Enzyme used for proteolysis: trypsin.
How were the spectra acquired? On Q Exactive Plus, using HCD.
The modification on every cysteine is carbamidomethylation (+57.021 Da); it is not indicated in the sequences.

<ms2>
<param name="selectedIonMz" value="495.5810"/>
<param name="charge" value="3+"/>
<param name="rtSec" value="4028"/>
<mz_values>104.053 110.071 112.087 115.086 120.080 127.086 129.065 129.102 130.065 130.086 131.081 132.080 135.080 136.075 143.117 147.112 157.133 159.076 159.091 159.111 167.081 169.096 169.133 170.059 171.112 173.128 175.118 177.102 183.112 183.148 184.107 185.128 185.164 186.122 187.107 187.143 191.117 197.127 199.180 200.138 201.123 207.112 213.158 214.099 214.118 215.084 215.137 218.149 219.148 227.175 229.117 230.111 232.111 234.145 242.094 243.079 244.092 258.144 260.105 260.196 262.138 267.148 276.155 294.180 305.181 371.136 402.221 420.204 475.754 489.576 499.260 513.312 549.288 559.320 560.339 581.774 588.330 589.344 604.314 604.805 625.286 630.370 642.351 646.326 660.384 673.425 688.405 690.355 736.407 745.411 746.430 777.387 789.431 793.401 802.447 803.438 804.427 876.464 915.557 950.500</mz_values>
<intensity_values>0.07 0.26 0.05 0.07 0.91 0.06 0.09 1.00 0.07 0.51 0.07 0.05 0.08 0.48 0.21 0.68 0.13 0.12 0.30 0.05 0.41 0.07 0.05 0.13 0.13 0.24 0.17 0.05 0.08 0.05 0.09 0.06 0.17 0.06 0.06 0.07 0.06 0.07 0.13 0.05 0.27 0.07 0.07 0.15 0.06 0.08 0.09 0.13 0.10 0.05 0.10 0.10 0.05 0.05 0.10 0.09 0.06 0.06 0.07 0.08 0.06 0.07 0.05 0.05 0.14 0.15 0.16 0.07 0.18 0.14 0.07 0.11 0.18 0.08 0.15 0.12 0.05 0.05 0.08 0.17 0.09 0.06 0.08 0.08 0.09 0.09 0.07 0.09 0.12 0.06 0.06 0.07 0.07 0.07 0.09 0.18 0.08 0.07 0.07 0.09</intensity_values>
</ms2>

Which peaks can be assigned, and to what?
imm. M 104.05, imm. R-NH3 112.09, imm. F 120.08, y1-H2O 129.10, y1-NH3 130.09, y1 147.11, y2-H2O 200.14, y2-NH3 201.12, y2 218.15, a2 232.11, b2-H2O 242.09, b2-NH3 243.08, b2 260.11, y3 305.18, b3-NH3 371.14, y8++ 402.22, y4 420.20, y9++ 475.75, p-H2O+++ 489.58, y10++ 549.29, b10-H2O++ 581.77, y11-H2O++ 604.31, y11-NH3++ 604.81, b11-H2O++ 625.29, y8 803.44, y9 950.50

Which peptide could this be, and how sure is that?
QMQFFGARVN[Deamidated]SAK (almost certain, 98%)

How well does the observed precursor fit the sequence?
Calculated m/z 495.5820 implies an error of -2.0 ppm.